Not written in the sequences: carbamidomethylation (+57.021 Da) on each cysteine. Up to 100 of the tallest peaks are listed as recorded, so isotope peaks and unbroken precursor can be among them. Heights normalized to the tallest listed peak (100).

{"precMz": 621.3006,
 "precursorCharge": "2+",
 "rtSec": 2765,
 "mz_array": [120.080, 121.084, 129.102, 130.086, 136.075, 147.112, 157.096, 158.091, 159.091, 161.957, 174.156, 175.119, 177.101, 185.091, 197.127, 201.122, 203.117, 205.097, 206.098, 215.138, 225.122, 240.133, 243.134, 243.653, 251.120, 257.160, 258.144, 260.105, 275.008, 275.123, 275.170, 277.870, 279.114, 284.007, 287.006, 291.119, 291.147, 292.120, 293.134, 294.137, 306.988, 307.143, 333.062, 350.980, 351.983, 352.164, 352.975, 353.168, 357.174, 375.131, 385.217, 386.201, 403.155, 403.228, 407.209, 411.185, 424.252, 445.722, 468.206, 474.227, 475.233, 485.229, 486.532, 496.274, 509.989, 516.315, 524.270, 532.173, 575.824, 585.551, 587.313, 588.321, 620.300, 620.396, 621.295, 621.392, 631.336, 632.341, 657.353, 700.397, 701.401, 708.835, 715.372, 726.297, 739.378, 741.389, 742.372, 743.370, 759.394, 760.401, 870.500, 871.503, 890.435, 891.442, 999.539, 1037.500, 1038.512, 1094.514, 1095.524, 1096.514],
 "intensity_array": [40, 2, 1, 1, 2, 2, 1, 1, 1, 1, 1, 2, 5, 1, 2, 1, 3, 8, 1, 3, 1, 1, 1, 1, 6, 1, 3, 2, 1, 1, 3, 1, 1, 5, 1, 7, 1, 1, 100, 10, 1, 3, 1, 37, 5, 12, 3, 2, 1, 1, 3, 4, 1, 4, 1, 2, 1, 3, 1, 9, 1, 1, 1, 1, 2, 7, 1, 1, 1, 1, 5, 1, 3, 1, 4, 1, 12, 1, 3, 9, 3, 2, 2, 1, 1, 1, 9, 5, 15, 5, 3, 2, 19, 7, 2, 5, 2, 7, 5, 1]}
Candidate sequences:
- FGFMQDLQQK - 0.99
Modified residues: none; Theoretical neutral mass: 1240.5910 Da; Intensity explained: 45%; Source protein: Macrosialin (CD68, P34810); Position in protein: 225-234; Protein's organism: Homo sapiens
Labelled peaks:
120.080	F immonium
890.435	y7
759.394	y6
352.164	b3
631.336	y5
742.372	y6-17
205.097	b2
891.442	y7 M+1
1094.514	y9
516.315	y4
251.120	internal FM-28
743.370	y6-17 M+1
760.401	y6 M+1
1095.524	y9 M+1
1037.500	y8
177.101	a2
386.201	y3-17
621.295	prec^2
403.228	y3
275.170	y2
445.722	y7^2
385.217	y3-18
258.144	y2-17
353.168	b3 M+1
147.112	y1
121.084	F immonium M+1
260.105	internal MQ
1038.512	y8 M+1
632.341	y5 M+1
357.174	internal QDL
130.086	y1-17
129.102	y1-18
741.389	y6-18
257.160	y2-18
375.131	internal MQD
485.229	internal QDLQ
279.114	internal FM
206.098	b2 M+1

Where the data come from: The material is from Homo sapiens. These are HCD spectra.